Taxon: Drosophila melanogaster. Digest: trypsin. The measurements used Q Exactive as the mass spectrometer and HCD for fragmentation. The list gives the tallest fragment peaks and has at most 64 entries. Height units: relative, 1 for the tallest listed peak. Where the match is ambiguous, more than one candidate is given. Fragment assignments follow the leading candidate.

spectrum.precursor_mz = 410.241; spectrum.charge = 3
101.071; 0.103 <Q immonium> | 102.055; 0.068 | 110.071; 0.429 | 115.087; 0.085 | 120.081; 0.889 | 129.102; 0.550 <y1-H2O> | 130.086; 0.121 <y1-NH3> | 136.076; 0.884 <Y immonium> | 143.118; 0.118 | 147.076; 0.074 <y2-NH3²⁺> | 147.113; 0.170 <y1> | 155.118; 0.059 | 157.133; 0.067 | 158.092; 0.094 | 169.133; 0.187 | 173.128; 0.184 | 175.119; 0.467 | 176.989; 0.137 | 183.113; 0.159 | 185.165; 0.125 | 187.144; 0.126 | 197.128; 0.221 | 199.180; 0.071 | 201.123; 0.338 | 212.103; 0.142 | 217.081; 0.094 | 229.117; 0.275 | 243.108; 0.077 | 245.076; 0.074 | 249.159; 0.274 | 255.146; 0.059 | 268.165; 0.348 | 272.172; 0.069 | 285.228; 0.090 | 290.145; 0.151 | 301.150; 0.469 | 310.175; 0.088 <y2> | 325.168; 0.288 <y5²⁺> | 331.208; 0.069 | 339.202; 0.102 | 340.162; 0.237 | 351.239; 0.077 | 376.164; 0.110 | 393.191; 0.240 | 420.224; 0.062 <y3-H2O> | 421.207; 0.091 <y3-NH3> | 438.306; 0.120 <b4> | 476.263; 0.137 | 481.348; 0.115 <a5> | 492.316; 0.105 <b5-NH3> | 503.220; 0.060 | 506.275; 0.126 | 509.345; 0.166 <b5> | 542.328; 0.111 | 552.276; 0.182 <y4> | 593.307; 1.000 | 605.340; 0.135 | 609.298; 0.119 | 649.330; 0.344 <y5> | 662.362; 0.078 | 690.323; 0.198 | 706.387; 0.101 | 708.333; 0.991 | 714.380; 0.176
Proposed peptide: KLPVAAPNQYK
How sure: 0.99
Also possible: none in contention
Molecular formula: C57H93N15O15; Theoretical neutral mass: 1227.6976 Da; Intensity explained: 26%; Bonds covered: 6 of 10; Protein match: LD23647p (Dmel\CG5787, Q9VK59); Residues: 524-534; Neutral mass: 1227.701 Da